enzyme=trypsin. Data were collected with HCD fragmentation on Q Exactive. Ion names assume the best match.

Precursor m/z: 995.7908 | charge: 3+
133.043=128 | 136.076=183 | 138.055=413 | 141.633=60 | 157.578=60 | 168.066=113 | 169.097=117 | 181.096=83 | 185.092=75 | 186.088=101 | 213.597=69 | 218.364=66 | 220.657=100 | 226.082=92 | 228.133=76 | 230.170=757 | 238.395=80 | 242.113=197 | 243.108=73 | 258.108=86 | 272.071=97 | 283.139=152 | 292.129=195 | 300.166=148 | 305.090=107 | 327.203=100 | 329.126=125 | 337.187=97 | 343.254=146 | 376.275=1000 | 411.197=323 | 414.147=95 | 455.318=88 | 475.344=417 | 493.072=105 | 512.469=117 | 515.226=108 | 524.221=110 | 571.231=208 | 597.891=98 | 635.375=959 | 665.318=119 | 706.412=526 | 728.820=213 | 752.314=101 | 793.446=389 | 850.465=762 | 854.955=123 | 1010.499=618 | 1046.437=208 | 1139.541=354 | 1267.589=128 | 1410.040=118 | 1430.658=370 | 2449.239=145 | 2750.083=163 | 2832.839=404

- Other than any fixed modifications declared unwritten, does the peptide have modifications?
  Yes. The peptide carries the following: carbamidomethylation on C5, carbamidomethylation on C10, carbamidomethylation on C19, carbamidomethylation on C23 and a TMT 6/10/11-plex tag on K25.

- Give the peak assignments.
  y1 +K(+229.16) (376.28), y2 +V (475.34), y3 +C(+57.02) (635.38), y4 +A (706.41), y5 +S (793.45), y6 +G (850.47), y7 +C(+57.02) (1010.50), y8 +E (1139.54), y9 +Q (1267.59), y10 +Y (1430.66), b2 +SP (185.09), b3 +G (242.11), b5 +LC(+57.02) (515.23), b10 (1046.44), b4-H2O (337.19), internal PA (169.10), internal GQ (186.09), internal QV (228.13), internal NQ (243.11), internal QE (258.11), internal PAN (283.14), internal YQ (292.13), internal C(+57.02)GS (305.09), internal C(+57.02)PA (329.13), internal PANQ (411.20), C(cam) immonium (133.04), Y immonium (136.08), tag ion (230.17)

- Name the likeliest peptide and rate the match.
  1. SPGLC(+57.02)SVGQC(+57.02)PANQVYQEC(+57.02)GSAC(+57.02)VK(+229.16) 0.99